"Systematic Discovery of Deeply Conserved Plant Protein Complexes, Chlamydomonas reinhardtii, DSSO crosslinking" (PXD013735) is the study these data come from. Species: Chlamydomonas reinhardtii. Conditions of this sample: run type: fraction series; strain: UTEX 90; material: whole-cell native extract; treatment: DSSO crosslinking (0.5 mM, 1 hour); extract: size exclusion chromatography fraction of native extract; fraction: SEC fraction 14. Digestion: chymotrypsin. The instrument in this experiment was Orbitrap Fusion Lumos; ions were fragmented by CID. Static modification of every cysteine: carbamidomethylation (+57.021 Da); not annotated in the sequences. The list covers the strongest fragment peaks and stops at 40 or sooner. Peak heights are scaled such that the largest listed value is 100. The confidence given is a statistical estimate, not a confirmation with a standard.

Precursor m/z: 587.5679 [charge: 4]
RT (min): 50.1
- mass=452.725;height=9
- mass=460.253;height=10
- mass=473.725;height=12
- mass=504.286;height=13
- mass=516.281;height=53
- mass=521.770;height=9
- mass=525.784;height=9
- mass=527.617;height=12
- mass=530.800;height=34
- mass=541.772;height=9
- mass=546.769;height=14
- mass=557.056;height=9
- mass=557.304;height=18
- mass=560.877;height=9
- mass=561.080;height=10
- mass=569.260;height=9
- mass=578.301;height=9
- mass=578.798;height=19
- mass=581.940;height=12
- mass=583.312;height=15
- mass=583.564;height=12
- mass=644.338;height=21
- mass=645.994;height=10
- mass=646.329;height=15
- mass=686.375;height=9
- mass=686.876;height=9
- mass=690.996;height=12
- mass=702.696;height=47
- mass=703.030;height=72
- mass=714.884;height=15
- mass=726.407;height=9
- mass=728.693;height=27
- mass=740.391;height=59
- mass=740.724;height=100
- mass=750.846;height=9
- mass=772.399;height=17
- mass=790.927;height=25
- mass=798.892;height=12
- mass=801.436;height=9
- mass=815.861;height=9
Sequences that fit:
* KLAVSAPHDGPVDGLPRIADRY (90%)
Modifications: none | Calculated mass: 2346.2444 Da | Precursor error: -0.8 ppm | Share of listed intensity explained: 56% | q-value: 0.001 | Organism: Chlamydomonas reinhardtii
Identified fragments: 460.253 b_9++, 530.800 y_9++, 583.312 parent-NH3++++, 583.564 parent-NH3++++ M+1, 644.338 b_13++, 645.994 y_18+++, 646.329 y_18+++ M+1, 686.375 y_12++, 686.876 y_12++ M+1, 702.696 y_20+++, 703.030 y_20+++ M+1, 714.884 y_13++, 740.391 y_21+++, 740.724 y_21+++ M+1, 772.399 y_14++